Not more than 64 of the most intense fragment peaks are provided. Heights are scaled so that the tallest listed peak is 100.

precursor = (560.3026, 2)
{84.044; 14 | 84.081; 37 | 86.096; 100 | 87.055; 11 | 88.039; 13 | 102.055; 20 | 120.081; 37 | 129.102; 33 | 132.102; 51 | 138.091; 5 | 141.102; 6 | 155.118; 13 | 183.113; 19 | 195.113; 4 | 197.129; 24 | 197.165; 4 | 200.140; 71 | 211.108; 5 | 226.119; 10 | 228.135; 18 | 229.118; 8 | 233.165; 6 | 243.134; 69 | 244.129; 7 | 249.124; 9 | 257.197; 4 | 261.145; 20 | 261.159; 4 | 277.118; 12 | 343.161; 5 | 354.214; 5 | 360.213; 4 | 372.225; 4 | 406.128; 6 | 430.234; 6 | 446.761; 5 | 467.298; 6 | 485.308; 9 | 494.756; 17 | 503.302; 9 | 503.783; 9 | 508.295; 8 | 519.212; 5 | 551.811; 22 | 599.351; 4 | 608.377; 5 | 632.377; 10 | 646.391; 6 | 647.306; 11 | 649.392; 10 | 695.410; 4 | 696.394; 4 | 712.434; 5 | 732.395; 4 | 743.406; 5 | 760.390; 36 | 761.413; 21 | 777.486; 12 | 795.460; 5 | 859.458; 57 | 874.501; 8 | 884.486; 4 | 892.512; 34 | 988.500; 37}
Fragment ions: 132.102 = y_1 +L, 261.145 = y_2 +E, 360.213 = y_3 +V, 647.306 = b_5, 760.390 = b_6 +I, 859.458 = b_7 +V, 430.234 = b_7^2+, 988.500 = b_8 +E, 494.756 = b_8^2+, 243.134 = y_2-H2O, 696.394 = b_6-CH4SO, 795.460 = b_7-CH4SO, 732.395 = a_6, 406.128 = int M[Oxidation]EE, 519.212 = int LM[Oxidation]EE, 84.044 = imm. E-H2O, 84.081 = imm. K-NH3, 86.096 = imm. L/I, 102.055 = imm. E
Possible identities:
1) KLM[Oxidation]EEIVEL, 99%
Modifications: oxidation on M3; Backbone bonds with an ion: 4 of 8; Precursor neutral mass: 1118.591 Da; Residues whose order the peaks leave open: K1-E5

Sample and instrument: The sample analysed here came from Homo sapiens. Experimental condition: run type: fraction series; strain: SK-N-MC expressing HLA-A*02:01; material: cells; health: Ewing sarcoma; treatment: interferon gamma; dose: 100 IU/mL; time: 24 h; extract: HLA class I peptides (bb7.2 immunoprecipitation); fraction: 7. Which protease was used? None; the peptides were measured undigested. Spectra were recorded on Orbitrap Fusion using HCD fragmentation.